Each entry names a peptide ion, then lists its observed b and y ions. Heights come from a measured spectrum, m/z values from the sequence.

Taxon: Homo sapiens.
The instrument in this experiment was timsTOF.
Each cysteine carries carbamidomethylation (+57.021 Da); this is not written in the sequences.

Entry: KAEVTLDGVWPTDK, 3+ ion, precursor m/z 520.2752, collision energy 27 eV
262.1397 44 y2
323.6634 71 y5 2+
329.1819 26 b3
363.1874 24 y3
428.2504 31 b4
460.2402 95 y4
529.2980 21 b5
642.3821 59 b6
646.3195 100 y5
745.3879 36 y6
757.4091 25 b7
802.4094 20 y7
814.4305 38 b8
913.4989 40 b9
917.4363 18 y8

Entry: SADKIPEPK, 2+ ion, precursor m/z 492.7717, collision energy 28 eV
244.1656 96 y2
402.1983 100 b4
470.2609 93 y4
515.2824 60 b5
583.3450 100 y5
711.4399 34 y6
741.3777 67 b7
826.4669 90 y7
838.4305 39 b8

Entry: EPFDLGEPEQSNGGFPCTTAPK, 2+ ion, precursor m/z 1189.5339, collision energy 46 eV
416.2504 70 y4
659.3035 62 b6
774.3815 100 y7
788.3461 51 b7
978.4713 54 y9
1142.5000 35 b10